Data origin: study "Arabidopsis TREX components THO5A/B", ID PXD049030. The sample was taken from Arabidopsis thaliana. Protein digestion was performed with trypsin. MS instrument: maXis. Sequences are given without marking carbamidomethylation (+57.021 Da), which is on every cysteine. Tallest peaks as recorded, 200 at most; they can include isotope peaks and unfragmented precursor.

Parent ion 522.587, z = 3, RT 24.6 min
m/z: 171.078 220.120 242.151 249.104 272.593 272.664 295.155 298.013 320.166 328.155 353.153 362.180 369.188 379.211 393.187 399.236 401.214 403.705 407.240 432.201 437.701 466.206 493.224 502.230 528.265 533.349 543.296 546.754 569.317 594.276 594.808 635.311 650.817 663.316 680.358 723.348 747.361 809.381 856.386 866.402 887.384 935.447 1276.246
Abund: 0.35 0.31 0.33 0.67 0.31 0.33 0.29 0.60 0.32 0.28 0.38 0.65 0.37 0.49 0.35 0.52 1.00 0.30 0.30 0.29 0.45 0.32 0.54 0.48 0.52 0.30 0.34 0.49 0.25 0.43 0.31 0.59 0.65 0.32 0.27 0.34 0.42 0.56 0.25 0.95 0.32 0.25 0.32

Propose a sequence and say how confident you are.
QHLPSHGSSSFPER
Conf.: 99%

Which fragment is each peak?
401.21 (y3), 635.31 (y5), 809.38 (y7), 866.40 (y8), 502.23 (y9^2), 594.28 (y11^2), 650.82 (y12^2), 379.21 (b3), 493.22 (y9-H2O^2), 362.18 (b3-NH3), 466.21 (int PSHGS)

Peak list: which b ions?
b3.